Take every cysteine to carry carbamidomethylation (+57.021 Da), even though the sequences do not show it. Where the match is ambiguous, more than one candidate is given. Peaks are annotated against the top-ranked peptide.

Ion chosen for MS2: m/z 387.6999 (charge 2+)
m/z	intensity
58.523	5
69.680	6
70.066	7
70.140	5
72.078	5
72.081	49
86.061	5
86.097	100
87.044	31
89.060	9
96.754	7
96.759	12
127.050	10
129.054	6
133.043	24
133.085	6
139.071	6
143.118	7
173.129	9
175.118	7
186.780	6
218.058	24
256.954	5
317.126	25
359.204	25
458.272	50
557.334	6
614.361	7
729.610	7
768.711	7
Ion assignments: y1 +R at 175.118, y3 +SP at 359.204, y4 +V at 458.272, y5 +V at 557.334, y6 +G at 614.361, b2 +CG at 218.058, b3 +V at 317.126, a1 at 133.043, Imm-P at 70.066, Imm-V at 72.081
Peptide candidates:
- CGVVSPR, 99%
Mods: only the fixed ones
Chemical formula: C31H55N11O10S
Share of listed intensity explained: 47%
Cleavages seen: 5 of 6
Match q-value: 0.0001
Residues the ladder does not order: S5-P6

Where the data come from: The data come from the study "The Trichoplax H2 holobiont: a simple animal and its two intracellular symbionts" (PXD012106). Origin (species): Trichoplax sp. H2. Cleaved with trypsin. Data were collected with HCD fragmentation on Q Exactive.